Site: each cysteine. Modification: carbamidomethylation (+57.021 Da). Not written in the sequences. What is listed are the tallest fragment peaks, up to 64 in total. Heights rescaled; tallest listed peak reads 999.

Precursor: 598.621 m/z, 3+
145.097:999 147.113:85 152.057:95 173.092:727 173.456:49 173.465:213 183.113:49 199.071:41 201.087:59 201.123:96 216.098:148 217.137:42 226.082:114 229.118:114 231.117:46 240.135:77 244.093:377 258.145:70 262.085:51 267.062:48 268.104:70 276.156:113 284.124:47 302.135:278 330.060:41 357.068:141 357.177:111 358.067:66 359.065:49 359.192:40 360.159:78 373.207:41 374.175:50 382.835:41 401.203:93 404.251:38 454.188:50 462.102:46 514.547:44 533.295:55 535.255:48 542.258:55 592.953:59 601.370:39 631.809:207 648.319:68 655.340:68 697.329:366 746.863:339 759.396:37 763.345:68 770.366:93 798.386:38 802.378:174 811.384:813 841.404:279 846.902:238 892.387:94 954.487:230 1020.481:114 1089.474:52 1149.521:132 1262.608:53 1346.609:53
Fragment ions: y1 +K (147.113); y2 +E (276.156); y3 +K (404.251); y4 +E (533.295); y5 +D (648.319); y6 +D (763.345); y7 +E (892.387); y8 +K (1020.481); y10 +VE[+14.0157] (1262.608); y10++ (631.809); y11++ +M (697.329); y12++ +V (746.863); y13++ +E (811.384); y14++ +A (846.902); b2 +TA (173.092); b3 +E (302.135); b4 +V (401.203); y2-H2O (258.145); y13-H2O++ (802.378); b3-H2O (284.124); a2 (145.097); a4 (373.207); internal AE (201.087); internal EV-CO (201.123); internal EV (229.118); internal VM (231.117); internal EVM (360.159); internal MVE[+14.0157] (374.175)
Hits: {"TAEVMVE[+14.0157]KEDDEKEK": 0.55}

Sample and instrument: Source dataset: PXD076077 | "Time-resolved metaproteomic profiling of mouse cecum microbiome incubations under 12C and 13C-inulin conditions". For digestion, trypsin was used. Instrument = Orbitrap Fusion; fragmentation = HCD.